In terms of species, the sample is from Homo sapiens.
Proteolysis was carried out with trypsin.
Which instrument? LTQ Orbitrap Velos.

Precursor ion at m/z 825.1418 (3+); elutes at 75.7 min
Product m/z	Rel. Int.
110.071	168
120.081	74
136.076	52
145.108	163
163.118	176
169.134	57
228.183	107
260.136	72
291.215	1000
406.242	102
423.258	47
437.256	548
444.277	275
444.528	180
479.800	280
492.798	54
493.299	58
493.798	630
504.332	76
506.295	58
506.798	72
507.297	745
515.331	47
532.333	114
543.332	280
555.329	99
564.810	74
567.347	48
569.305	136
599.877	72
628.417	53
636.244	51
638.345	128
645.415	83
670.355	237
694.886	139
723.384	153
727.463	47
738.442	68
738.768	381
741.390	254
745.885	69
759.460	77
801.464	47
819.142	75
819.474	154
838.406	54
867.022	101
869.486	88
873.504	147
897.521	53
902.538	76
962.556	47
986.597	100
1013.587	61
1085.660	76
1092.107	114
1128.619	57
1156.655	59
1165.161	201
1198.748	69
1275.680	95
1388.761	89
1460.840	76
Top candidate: (itraq4)-DK(itraq4)LNNLVLFDK(itraq4)ATYDK(itraq4) [99%]
Modifications: an iTRAQ 4-plex tag on the N-terminus, an iTRAQ 4-plex tag on K2, an iTRAQ 4-plex tag on K11 and an iTRAQ 4-plex tag on K16; Chemical formula: C102[13C]12H185N25[15N]4O31; Theoretical neutral mass: 2472.4075 Da; Matched intensity: 72%; Protein match: Small ribosomal subunit protein eS25 (RPS25, P62851); Measured neutral mass: 2472.404 Da
Fragment annotation: 120.08 -> immonium F, 136.08 -> immonium Y, 145.11 -> tag ion, 260.14 -> b1, 291.22 -> y1, 406.24 -> y2, 437.26 -> b5++, 493.80 -> b6++, 507.30 -> y6++, 532.33 -> b2, 543.33 -> b7++, 564.81 -> y7++, 569.31 -> y3, 599.88 -> b8++, 638.35 -> y8++, 645.42 -> b3, 670.36 -> y4, 694.89 -> y9++, 723.38 -> y5-H2O, 738.77 -> y15+++, 741.39 -> y5, 759.46 -> b4, 819.14 -> precursor-H2O+++, 819.47 -> precursor-NH3+++, 867.02 -> b11++, 873.50 -> b5, 902.54 -> b12++, 986.60 -> b6, 1013.59 -> y6, 1085.66 -> b7, 1092.11 -> b15++, 1128.62 -> y7, 1198.75 -> b8, 1275.68 -> y8, 1388.76 -> y9, 1460.84 -> b10